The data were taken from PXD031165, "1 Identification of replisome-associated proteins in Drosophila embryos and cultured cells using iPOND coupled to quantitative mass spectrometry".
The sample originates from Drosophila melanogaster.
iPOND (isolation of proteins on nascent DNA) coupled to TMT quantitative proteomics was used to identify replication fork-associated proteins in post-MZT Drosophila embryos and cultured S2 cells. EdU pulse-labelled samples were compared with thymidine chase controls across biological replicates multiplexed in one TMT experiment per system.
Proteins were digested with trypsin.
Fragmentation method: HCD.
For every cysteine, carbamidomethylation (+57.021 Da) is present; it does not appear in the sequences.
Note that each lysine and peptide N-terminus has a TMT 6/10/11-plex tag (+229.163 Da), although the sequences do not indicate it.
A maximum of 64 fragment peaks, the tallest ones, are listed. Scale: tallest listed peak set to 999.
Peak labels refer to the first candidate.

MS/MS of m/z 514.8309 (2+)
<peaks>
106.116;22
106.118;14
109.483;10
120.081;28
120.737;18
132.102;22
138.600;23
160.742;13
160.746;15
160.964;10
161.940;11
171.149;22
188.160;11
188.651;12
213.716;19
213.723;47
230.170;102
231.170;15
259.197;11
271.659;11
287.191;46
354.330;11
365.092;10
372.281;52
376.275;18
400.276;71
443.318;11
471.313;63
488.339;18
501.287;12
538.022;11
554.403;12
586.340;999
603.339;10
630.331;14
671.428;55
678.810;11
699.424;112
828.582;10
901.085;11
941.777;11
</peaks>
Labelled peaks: y1 +L (132.102), y2 +V (231.170), y4 +IV (443.318), b1 +G (287.191), b2 +L (400.276), b3 +A (471.313), b4 +D (586.340), b5 +I (699.424), a1 (259.197), a2 (372.281), a5 (671.428), intact tag (230.170)
Leading candidate: GLADIVVL, 99%
Modifications: only the fixed ones; Molecular formula: C45[13C]4H86N9[15N]O13; Calculated monoisotopic mass: 1027.6480 Da; Explained intensity: 78%; Backbone bonds with an ion: 7 of 7